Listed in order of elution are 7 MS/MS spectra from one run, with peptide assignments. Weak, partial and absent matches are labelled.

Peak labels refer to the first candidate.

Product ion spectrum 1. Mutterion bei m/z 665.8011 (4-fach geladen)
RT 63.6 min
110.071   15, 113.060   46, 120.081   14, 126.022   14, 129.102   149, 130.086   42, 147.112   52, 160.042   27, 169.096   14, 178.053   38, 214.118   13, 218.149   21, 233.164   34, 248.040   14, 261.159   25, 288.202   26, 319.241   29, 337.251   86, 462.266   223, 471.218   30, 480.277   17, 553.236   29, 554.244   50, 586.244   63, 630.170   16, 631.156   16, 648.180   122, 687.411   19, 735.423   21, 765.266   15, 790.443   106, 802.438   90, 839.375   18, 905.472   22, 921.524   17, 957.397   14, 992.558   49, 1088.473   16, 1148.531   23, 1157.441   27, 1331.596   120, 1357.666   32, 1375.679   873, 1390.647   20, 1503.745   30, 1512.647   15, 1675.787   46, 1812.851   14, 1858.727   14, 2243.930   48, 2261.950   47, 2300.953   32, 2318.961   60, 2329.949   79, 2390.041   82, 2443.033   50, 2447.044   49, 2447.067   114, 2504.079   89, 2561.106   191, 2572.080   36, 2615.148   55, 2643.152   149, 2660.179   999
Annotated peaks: y1 +K (147.112); y2 +A (218.149); y6 (687.411); y7 +D (802.438); y10 +C(cam)AD (1148.531); y12 +LE (1390.647); y13 +L (1503.745); y15 +GD (1675.787); y16 +H (1812.851); y19 +EC(cam)C(cam) (2261.950); y20 +K (2390.041); y21 +N (2504.079); b9 (1157.441); b12 +LLE (1512.647); b15 +C(cam)AD (1858.727); b19 (2329.949); b20 +L (2443.033); y1-17 (130.086); y19-18 (2243.930); a1 (129.102); parent (2660.179); Imm-H (110.071)
Sequences that fit: {"(cam)-VNKEC(cam)C(cam)HGDLLEC(cam)ADDRAELAK": 0.30, "VNK(cam)EC(cam)C(cam)HGDLLEC(cam)ADDRAELAK": 0.20, "VNKEC(cam)C(cam)H(cam)GDLLEC(cam)ADDRAELAK": 0.10, "VNKE(cam)C(cam)C(cam)HGDLLEC(cam)ADDRAELAK": 0.10, "other": 0.30}

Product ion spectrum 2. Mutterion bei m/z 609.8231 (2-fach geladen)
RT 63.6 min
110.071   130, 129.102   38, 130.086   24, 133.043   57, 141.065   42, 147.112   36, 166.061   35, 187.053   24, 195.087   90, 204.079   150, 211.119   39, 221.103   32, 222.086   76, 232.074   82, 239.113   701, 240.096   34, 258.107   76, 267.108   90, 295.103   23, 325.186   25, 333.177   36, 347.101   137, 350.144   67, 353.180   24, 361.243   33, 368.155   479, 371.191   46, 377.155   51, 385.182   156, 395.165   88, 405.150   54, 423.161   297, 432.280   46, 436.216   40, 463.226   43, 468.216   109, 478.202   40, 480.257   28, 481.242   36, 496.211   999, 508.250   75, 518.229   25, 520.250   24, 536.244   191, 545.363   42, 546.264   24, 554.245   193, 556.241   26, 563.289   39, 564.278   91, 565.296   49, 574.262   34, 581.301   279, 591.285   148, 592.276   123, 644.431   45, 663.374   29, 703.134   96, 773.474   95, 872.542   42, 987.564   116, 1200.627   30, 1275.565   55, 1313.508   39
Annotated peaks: y1 +K (147.112); y3 +TL (361.243); y4 +A (432.280); y5 +I (545.363); y6 +V (644.431); y7 +E (773.474); y8 +V (872.542); y9 +D (987.564); b2 +C(cam)A (232.074); b3 +D (347.101); y1-18 (129.102); y1-17 (130.086); a1 (133.043); a2 (204.079)
Sequences that fit: {"C(cam)ADVEVIATLK": 0.90}
Share of listed intensity explained: 14%

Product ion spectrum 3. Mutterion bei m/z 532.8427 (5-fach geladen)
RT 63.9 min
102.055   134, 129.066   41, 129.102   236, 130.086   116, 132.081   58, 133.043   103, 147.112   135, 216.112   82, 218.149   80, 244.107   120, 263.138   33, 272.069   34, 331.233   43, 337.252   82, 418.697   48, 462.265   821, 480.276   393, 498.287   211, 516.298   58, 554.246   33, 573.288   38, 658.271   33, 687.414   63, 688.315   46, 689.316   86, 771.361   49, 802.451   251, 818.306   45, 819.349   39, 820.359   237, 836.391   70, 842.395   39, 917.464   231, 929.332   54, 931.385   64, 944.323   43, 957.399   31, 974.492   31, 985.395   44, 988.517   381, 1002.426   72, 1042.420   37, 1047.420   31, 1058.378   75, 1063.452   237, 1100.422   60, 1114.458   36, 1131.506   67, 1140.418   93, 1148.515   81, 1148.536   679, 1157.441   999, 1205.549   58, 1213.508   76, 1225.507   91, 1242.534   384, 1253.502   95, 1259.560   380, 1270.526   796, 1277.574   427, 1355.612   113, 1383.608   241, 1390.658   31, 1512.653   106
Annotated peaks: y1 +K (147.112); y2 +A (218.149); y3 +L (331.233); y6 +RAE (687.414); y8 +DD (917.464); y10 +C(cam)A (1148.536); y11 +E (1277.574); y12 +L (1390.658); b7 (985.395); b8 +G (1042.420); b9 +D (1157.441); b10 +L (1270.526); b11 +L (1383.608); b12 +E (1512.653); y1-17 (130.086); y10-17 (1131.506); y11-18 (1259.560); b9-17 (1140.418); b10-17 (1253.502); b20-17^2 (1213.508); a1 (129.102); a7 (957.399); a10 (1242.534); a11 (1355.612); Imm-E (102.055); Imm-C(cam) (133.043)
Sequences that fit: {"(cam)-VNKEC(cam)C(cam)HGDLLEC(cam)ADDRAELAK": 0.70, "other": 0.30}

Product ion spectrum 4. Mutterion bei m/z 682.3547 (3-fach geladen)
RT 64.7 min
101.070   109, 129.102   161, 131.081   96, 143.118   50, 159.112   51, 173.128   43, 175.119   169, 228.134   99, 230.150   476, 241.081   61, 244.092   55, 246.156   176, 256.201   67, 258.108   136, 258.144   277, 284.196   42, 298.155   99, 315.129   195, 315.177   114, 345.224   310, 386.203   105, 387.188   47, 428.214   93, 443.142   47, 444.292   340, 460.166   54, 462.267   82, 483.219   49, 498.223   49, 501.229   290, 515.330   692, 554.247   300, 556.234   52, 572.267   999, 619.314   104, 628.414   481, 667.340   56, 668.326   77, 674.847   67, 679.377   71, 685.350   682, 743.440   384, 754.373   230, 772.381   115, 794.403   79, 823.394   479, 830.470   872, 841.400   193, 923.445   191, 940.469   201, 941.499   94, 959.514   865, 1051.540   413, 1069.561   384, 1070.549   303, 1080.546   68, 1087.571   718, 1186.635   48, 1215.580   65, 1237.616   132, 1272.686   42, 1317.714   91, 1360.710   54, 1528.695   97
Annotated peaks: y1 +R (175.119); y2 +A (246.156); y3 +V (345.224); y4 +V (444.292); y5 +A (515.330); y6 +I (628.414); y7 +D (743.440); y8 +S (830.470); y9 +E (959.514); y10 +Q (1087.571); y11 +V (1186.635); y13 +SS (1360.710); b2 +(cam)-TV (258.144); b3 +Q (386.203); b4 +D (501.229); b5 +A (572.267); b6 +L (685.350); b7 +S (772.381); b11 (1215.580); y9-18 (941.499); y10-18 (1069.561); y10-17 (1070.549); b4-18 (483.219); b6-18 (667.340); b6-17 (668.326); b7-18 (754.373); b8-18 (841.400); b9-18 (940.469); a1 (131.081); a2 (230.150); internal VQ (228.134); internal QD (244.092); internal QE (258.108); internal IAV (284.196); internal QDA (315.129); internal DALS (387.188); internal QDAL (428.214); internal QESD (460.166); Imm-Q (101.070)
Sequences that fit: {"(cam)-TVQDALSSVQESDIAVVAR": 0.45, "other": 0.55}

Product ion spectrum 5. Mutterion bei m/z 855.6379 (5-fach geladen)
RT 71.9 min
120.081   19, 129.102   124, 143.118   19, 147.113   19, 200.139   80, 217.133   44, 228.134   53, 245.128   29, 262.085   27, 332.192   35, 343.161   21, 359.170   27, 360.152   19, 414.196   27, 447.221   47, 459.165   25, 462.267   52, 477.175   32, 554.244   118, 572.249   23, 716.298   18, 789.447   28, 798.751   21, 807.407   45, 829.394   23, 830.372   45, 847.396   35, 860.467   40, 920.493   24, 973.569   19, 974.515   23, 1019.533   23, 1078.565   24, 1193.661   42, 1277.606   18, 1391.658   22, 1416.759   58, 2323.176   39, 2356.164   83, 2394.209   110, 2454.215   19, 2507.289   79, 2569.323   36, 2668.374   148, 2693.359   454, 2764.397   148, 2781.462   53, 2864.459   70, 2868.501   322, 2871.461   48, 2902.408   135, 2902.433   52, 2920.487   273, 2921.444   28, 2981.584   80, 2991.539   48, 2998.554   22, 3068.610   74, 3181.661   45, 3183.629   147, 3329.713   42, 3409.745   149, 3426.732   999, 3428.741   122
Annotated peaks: y1 +K (147.113); y3 +GQ (332.192); y4 +N(deam) (447.221); y7 +TLK (789.447); y9 +IA (973.569); y23 (2569.323); y24 +V (2668.374); y25 +L (2781.462); y26 +S (2868.501); y27 +I (2981.584); y28 +S (3068.610); y30 +FN (3329.713); y31 +P (3426.732); b2 +C(cam)T (262.085); b4 +NT (477.175); b8 (847.396); y1-18 (129.102); y31-17 (3409.745); b4-18 (459.165); b5-18 (572.249); b7-18 (716.298); b8-18 (829.394); b8-17 (830.372); internal PF-28 (217.133); internal PF (245.128); internal PFN (359.170); Imm-F (120.081)
Sequences that fit: {"C(cam)TNTISGIPFNSISLVNVYRPGVHC(cam)ADVEVIATLKN(deam)GQK via the M+1 peak": 0.90}
Share of listed intensity explained: 49%

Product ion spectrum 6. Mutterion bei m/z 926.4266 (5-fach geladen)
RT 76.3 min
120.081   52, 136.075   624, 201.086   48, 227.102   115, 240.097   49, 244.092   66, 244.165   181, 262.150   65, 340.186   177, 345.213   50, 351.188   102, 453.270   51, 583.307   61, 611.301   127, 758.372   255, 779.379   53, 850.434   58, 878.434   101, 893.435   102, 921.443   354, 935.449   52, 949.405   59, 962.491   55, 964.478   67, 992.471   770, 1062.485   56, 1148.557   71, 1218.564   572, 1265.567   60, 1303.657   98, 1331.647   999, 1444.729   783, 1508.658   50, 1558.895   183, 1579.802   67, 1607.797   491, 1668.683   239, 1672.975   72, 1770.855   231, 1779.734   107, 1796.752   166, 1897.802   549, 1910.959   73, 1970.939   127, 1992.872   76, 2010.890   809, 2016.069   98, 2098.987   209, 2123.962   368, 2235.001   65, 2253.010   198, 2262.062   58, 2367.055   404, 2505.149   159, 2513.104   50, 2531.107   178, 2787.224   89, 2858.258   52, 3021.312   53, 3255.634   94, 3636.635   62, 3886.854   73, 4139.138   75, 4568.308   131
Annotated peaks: y2 +PK (244.165); y3 +T (345.213); y8 (962.491); y10 +AD (1148.557); y13 +C(cam)AE (1508.658); y14 +C(cam) (1668.683); y15 +Q (1796.752); y16 +T (1897.802); y16^2 (949.405); y17 +L (2010.890); y18 +I (2123.962); y18^2 (1062.485); y19 +E (2253.010); y20 +N (2367.055); y21^2 +Y (1265.567); y23 +EQ (2787.224); y24 +A (2858.258); y25 +Y (3021.312); y30 (3636.635); b2 +(cam)-RH (351.188); b4 +PY (611.301); b5 +F (758.372); b6 +Y (921.443); b7 +A (992.471); b9 +PE (1218.564); b10 +L (1331.647); b11 +L (1444.729); b12 +Y (1607.797); b13 +Y (1770.855); b15 +AE (1970.939); b16 +Q (2098.987); b17 +Y (2262.062); b19 +NE (2505.149); y15-17 (1779.734); y17-18 (1992.872); y19-18 (2235.001); y21-17 (2513.104); a4 (583.307); a6 (893.435); a7 (964.478); a10 (1303.657); a12 (1579.802); internal AE (201.086); internal PE (227.102); internal NE (244.092); internal PEL (340.186); internal PELL (453.270); Imm-F (120.081); Imm-Y (136.075)
Sequences that fit: {"(cam)-RHPYFYAPELLYYAEQYNEILTQC(cam)C(cam)AEADKESC(cam)LTPK": 0.70, "RH(cam)PYFYAPELLYYAEQYNEILTQC(cam)C(cam)AEADKESC(cam)LTPK": 0.05, "other": 0.25}

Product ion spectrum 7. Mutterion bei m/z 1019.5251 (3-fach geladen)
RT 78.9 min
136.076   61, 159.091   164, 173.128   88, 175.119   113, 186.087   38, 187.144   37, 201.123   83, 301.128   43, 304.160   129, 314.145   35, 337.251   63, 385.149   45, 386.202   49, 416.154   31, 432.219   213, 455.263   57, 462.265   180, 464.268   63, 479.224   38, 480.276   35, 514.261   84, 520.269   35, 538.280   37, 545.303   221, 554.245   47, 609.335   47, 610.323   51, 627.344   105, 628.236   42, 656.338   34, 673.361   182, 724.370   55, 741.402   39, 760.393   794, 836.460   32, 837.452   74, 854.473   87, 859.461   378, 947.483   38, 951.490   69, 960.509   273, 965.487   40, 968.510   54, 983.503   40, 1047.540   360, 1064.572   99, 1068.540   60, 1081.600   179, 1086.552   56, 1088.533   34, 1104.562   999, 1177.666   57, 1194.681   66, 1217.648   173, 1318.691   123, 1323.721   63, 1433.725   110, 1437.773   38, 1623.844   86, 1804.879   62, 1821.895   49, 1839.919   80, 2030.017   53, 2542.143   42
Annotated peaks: y1 +R (175.119); y2 +E (304.160); y3 +Q (432.219); y4 +L (545.303); y5 +Q (673.361); y6 +S (760.393); y7 +V (859.461); y8 +T (960.509); y9 +S (1047.540); y10 +G (1104.562); y11 +L (1217.648); y12 +T (1318.691); y13 +D (1433.725); b2 +SL (201.123); b4 +GQ (386.202); b5 +Q (514.261); b6 +L (627.344); b8 +NL (854.473); b9 +N (968.510); b10 +L (1081.600); b11 +L (1194.681); b12 +E (1323.721); b13 +N (1437.773); b14 +W (1623.844); b16 +DT (1839.919); y5-17 (656.338); y10-18 (1086.552); b6-17 (610.323); b8-18 (836.460); b8-17 (837.452); b9-17 (951.490); b10-17 (1064.572); b16-18 (1821.895); a2 (173.128); internal GQ (186.087); internal NW (301.128); internal GQQ (314.145); internal NWD (416.154); internal LNLN (455.263); Imm-W (159.091)
Sequences that fit: {"SLGQQLNLNLLENWDTLGSTVSQLQER": 0.99}
Share of listed intensity explained: 83%

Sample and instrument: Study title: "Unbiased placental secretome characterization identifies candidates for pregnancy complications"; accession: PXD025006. This one is from Mus musculus. The study characterises the proteins secreted by mouse placental endocrine (junctional zone) trophoblasts to build a placental secretome map and find candidate biomarkers of pregnancy complications. Conditioned media and cells of primary trophoblast cultures, FACS-sorted endocrine trophoblasts, and plasma from pregnant and non-pregnant mice were analysed by LC-MS/MS. Digestion was done with trypsin. Mass spectrometer: Q Exactive.